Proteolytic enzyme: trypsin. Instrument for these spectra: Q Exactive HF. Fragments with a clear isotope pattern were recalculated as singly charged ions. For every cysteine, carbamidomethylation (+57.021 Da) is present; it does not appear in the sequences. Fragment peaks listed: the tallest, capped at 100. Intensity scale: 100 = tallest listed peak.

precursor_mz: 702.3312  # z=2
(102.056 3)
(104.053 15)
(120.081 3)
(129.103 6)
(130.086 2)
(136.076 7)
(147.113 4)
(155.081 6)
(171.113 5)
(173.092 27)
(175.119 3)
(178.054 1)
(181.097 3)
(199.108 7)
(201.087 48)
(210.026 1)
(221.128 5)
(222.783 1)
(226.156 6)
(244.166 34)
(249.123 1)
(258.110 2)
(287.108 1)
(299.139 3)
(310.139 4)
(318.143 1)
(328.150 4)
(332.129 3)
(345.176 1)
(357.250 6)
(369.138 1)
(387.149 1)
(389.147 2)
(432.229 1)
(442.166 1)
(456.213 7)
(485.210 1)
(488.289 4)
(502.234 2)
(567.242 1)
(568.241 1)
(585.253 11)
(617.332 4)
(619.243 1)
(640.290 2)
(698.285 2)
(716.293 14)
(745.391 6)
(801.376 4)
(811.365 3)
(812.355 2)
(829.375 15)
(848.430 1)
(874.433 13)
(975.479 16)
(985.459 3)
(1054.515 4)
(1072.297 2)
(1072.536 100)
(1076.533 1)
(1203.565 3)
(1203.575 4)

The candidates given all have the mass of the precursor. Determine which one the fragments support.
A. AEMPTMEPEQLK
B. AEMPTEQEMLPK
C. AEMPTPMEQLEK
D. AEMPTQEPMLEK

B.

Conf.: 99%
Ion assignments:
102.056  Imm-E
104.053  Imm-M
129.103  y1-H2O
130.086  y1-NH3
147.113  y1
171.113  int. PT-CO
173.092  a2
181.097  int. PT-H2O
199.108  int. PT
201.087  b2
226.156  y2-H2O
244.166  y2
258.110  int. EQ
310.139  int. PTE-H2O
328.150  int. PTE
332.129  b3
357.250  y3
369.138  int. EQE-H2O
387.149  int. EQE
389.147  int. QEM
488.289  y4
502.234  int. QEML
585.253  int. PTEQE
617.332  y5
716.293  int. PTEQEM
745.391  y6
874.433  y7
975.479  y8
1054.515  y9-H2O
1072.536  y9
1203.575  y10